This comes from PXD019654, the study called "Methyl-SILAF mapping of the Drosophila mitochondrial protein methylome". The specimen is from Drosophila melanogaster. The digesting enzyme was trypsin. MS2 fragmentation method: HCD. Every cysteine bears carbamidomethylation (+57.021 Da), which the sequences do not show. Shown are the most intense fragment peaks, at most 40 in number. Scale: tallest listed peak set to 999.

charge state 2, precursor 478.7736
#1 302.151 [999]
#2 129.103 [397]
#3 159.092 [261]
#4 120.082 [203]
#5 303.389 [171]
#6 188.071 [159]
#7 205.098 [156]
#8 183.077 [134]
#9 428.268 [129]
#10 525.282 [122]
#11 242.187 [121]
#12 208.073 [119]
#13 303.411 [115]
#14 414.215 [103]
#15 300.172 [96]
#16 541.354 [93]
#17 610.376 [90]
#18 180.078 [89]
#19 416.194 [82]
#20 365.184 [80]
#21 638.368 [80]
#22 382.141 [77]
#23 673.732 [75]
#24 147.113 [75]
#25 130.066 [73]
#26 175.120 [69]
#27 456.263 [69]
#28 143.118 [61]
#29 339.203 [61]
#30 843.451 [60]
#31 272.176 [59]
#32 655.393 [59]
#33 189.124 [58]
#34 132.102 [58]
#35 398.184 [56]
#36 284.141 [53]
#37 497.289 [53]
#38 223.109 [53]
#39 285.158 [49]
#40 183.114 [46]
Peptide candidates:
1. LKWLNPW (prob. 99%)
Chemical formula: C49H69N11O9
Mass error: +4.9 ppm
Matched intensity: 49%
Taxon: Drosophila melanogaster
Ion assignments: W immonium = 159.092, y1 = 205.098, b2 = 242.187, int. WL-CO = 272.176, y2-H2O = 284.141, int. WL = 300.172, y2 = 302.151, y3-H2O = 398.184, int. WLN = 414.215, y3 = 416.194, b3 = 428.268, b4 = 541.354, b5-NH3 = 638.368, b5 = 655.393, y6 = 843.451